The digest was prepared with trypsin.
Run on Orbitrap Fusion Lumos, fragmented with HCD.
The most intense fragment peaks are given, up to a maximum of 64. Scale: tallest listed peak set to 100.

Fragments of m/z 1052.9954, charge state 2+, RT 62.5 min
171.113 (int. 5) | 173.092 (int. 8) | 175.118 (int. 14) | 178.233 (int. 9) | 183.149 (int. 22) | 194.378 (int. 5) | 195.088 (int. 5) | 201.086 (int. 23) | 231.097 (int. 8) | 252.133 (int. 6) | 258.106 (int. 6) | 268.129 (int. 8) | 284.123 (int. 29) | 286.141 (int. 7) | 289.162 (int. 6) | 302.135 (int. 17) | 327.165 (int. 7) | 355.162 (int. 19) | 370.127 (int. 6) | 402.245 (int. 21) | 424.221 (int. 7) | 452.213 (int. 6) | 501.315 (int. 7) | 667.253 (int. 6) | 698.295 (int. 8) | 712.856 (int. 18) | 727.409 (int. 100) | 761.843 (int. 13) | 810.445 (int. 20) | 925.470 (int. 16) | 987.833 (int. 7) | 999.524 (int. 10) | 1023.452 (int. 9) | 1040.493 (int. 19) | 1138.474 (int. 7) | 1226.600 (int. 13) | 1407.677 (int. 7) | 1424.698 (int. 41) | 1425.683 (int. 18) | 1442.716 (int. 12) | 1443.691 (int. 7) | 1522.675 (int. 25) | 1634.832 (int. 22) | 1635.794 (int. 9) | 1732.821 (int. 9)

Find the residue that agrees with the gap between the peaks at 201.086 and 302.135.
A residue mass of 101.048, that of threonine (T), matches the observed gap of 101.049.

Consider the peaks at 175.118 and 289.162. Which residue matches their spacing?
That is a gap of 114.044, so it matches asparagine (N) (residue mass 114.043).

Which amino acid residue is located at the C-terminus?
Arginine, symbol R.

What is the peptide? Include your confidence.
AETAPLPTSVDDT[Phospho]PEVLNR, probability 99%

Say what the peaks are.
mz,ion
727.41,y6
1424.70,y13-H3PO4
284.12,b3-H2O
1522.68,y13
201.09,b2
1634.83,y15-H3PO4
402.25,y3
810.45,y7-H3PO4
1040.49,y9-H3PO4
355.16,b4-H2O
712.86,y13-H3PO4^2+
302.14,b3
925.47,y8-H3PO4
175.12,y1
761.84,y13^2+
1226.60,y11-H3PO4
1732.82,y15
1023.45,y8
231.10,internal ET
173.09,a2
268.13,internal PTS-H2O
501.32,y4
1138.47,y9
286.14,internal PTS
289.16,y2
452.21,b5-H2O

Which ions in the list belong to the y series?
y1, y2, y3, y4, y6, y8, y9, y13 and y15.

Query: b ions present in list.
b2 and b3.